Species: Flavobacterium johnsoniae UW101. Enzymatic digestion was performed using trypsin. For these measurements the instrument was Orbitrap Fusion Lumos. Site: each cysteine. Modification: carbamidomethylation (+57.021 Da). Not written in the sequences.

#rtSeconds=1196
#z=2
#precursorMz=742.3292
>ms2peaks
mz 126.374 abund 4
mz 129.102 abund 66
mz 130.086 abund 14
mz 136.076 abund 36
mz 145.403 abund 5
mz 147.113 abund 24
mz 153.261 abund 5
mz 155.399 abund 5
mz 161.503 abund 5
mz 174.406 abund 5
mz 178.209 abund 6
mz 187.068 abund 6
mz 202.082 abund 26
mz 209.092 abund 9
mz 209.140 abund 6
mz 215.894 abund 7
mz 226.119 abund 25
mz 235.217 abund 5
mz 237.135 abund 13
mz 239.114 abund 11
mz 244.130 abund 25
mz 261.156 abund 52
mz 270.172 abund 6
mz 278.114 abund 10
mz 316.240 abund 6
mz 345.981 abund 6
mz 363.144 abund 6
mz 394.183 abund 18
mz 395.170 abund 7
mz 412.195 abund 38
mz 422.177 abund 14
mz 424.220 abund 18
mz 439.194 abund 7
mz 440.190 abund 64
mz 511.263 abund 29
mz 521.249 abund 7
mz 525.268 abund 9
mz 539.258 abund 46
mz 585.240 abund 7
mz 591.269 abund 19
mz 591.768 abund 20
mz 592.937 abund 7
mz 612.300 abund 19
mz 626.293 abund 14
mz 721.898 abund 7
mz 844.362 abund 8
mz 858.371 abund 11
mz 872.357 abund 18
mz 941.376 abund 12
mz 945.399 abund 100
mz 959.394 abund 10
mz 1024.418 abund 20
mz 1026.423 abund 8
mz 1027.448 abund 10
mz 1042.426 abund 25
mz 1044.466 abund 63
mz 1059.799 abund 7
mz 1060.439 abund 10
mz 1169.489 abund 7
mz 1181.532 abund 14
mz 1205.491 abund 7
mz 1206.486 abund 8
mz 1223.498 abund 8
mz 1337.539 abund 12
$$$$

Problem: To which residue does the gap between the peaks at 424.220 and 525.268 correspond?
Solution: Gap: 101.048 | Match: threonine (T) | Residue mass: 101.048

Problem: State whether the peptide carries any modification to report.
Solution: No modification to report.

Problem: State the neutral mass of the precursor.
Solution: The neutral mass is 1482.644 Da, from (m/z − 1.00728) × 2.

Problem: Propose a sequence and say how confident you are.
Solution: SNTHVSDMSTYNK (almost certain, 99%)

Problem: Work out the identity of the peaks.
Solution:
- y8, 945.399
- y1-H2O, 129.102
- b4, 440.190
- y9, 1044.466
- y2, 261.156
- b5, 539.258
- a4, 412.195
- immonium Y, 136.076
- a5, 511.263
- b2, 202.082
- b10-H2O, 1042.426
- y2-NH3, 244.130
- y1, 147.113
- y10(2+)+i, 591.768
- y10(2+), 591.269
- y5, 612.300
- y3, 424.220
- b8, 872.357
- y1-NH3, 130.086
- y10, 1181.532
- b4-H2O, 422.177
- b6, 626.293
- int(HV), 237.135
- b12, 1337.539
- b9-H2O, 941.376
- y7, 858.371
- int(TH), 239.114
- y9-NH3, 1027.448
- b9, 959.394
- int(YN), 278.114
- b10, 1060.439
- y4, 525.268
- b11, 1223.498
- a8, 844.362
- b11-NH3, 1206.486
- int(HVSD), 439.194
- b11-H2O, 1205.491
- b5-H2O, 521.249
- int(HV-CO), 209.140

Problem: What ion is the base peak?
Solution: At m/z 945.399: y8, corresponding to the last 8 residues (SDMSTYNK), charge 1+.